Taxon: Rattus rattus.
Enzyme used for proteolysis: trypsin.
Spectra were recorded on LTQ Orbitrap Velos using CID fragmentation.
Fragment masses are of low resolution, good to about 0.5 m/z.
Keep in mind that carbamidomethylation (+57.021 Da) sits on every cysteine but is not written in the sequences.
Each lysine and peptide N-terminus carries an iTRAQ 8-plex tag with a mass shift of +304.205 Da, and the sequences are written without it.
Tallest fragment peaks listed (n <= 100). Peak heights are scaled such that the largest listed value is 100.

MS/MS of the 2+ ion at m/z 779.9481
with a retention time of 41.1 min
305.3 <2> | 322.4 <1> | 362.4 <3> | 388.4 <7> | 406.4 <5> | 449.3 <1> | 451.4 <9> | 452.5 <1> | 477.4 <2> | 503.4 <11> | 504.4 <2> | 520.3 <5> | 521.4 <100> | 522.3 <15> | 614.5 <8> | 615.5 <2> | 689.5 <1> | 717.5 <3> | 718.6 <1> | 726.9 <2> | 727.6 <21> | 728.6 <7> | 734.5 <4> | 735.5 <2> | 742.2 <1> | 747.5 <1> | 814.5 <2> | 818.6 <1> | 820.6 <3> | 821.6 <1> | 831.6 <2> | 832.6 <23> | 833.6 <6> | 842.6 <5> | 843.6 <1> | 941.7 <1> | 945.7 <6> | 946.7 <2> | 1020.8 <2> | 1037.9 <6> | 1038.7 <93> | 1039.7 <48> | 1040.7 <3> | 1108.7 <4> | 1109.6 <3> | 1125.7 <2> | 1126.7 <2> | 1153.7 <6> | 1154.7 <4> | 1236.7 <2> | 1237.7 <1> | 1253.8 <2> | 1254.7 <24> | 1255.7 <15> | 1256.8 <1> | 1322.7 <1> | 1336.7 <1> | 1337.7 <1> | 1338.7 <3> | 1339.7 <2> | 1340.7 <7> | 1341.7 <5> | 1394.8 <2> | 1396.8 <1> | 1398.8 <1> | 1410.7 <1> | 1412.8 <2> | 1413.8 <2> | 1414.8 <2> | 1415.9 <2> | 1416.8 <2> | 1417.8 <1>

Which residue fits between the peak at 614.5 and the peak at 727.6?
A difference of 113.1 is observed; it matches leucine or isoleucine (L/I), residue mass 113.1.

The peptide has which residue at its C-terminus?
Lysine, written K.

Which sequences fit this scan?
TDPVDIYK [almost certain, 99%]

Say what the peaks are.
521.4 b2 | 1038.7 y6 | 1039.7 y6+i | 832.6 b5 | 727.6 y3 | 522.3 b2+i | 503.4 b2-H2O | 451.4 y1 | 614.5 y2 | 728.6 y3+i | 833.6 b5+i | 1153.7 y7 | 945.7 b6 | 842.6 y4 | 406.4 b1 | 1108.7 b7 | 1154.7 y7+i | 717.5 b4 | 1109.6 b7+i | 1020.8 y6-H2O | 615.5 y2+i | 946.7 b6+i | 504.4 b2-H2O+i | 843.6 y4+i | 718.6 b4+i | 452.5 y1+i

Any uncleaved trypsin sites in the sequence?
Missed sites: 0.

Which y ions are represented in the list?
y1, y2, y3, y4, y6 and y7.